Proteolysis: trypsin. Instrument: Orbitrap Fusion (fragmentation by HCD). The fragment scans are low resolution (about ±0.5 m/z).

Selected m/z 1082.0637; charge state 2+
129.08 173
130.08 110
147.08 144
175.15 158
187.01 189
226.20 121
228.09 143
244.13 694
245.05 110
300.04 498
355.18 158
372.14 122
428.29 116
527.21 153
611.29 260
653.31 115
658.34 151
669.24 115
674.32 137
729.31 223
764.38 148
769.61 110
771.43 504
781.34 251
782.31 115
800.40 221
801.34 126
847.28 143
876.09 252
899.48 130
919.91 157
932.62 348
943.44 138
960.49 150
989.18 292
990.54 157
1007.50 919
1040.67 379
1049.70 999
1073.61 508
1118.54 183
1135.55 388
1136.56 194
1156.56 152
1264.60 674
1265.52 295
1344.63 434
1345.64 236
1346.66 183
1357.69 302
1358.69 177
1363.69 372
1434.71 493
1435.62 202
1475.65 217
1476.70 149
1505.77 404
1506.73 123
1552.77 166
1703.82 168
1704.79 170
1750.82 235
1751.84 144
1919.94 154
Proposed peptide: GEILGGMAAVEQPEK(ac)PAAQPK
Probability: 0.50
Neutral mass: 2162.113 Da
Labelled peaks: y1 +K (147.08), y2 +P (244.13), y3 +Q (372.14), y6 +PAA (611.29), y7 +K(ac) (781.34), y9 +PE (1007.50), y10 +Q (1135.55), y11 +E (1264.60), y12 +V (1363.69), y13 +A (1434.71), y14 +A (1505.77), y17 +GGM (1750.82), y17^2 (876.09), y18^2 +L (932.62), y19^2 +I (989.18), b2 +GE (187.01), b3 +I (300.04), b6 +LGG (527.21), b7 +M (658.34), b8 +A (729.31), b9 +A (800.40), b10 +V (899.48), b12 +EQ (1156.56), b15 +PEK(ac) (1552.77), b19 (1919.94), b19^2 (960.49), y1-H2O (129.08), y2-H2O (226.20), y3-NH3 (355.18), y7-NH3 (764.38), y9-NH3 (990.54), y10-NH3 (1118.54), b17-NH3 (1703.82), b9 M+1 (801.34), y10 M+1 (1136.56), y11 M+1 (1265.52), y13 M+1 (1435.62), y14 M+1 (1506.73), b17-NH3 M+1 (1704.79), y17 M+1 (1751.84)